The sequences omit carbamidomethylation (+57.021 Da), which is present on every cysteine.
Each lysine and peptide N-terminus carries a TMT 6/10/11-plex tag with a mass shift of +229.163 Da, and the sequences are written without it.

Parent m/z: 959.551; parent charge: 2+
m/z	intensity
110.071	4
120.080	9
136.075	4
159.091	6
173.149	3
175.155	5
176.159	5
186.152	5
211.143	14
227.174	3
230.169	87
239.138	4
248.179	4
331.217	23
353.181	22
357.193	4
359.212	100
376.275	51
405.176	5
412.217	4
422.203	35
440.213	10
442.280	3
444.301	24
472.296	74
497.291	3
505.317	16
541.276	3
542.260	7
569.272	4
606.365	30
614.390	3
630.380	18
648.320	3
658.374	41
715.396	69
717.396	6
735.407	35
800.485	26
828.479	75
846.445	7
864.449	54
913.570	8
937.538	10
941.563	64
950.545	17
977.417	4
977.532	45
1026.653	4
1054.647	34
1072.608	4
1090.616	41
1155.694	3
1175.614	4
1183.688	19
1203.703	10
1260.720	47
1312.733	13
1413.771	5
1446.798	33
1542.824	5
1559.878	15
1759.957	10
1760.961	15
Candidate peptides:
#1 ELWGLLIEETEK [0.99]
Modified residues: only the fixed ones
Formula: C83[13C]8H146N16[15N]2O26
Calculated monoisotopic mass: 1917.0865 Da
Bonds covered: 11 of 11
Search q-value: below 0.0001
Species: Felis catus
Measured neutral mass: 1917.087 Da
Order not shown by the fragments: none
What each peak is:
- 159.091: immonium W
- 227.174: internal LL
- 230.169: cleaved tag
- 331.217: a1
- 357.193: internal LWG
- 359.212: b1
- 376.275: y1
- 444.301: a2
- 472.296: b2
- 505.317: y2
- 606.365: y3
- 630.380: a3
- 658.374: b3
- 715.396: b4
- 717.396: y4-18
- 735.407: y4
- 800.485: a5
- 828.479: b5
- 846.445: y5-18
- 864.449: y5
- 913.570: a6
- 941.563: b6
- 950.545: precursor-18(2+)
- 977.532: y6
- 1026.653: a7
- 1054.647: b7
- 1072.608: y7-18
- 1090.616: y7
- 1155.694: a8
- 1183.688: b8
- 1203.703: y8
- 1260.720: y9
- 1312.733: b9
- 1413.771: b10
- 1446.798: y10
- 1542.824: b11
- 1559.878: y11

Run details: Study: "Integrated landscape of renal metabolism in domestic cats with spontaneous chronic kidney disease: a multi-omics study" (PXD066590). The sample originates from Felis catus. The protease here was trypsin. Spectrometer: Orbitrap Fusion Lumos.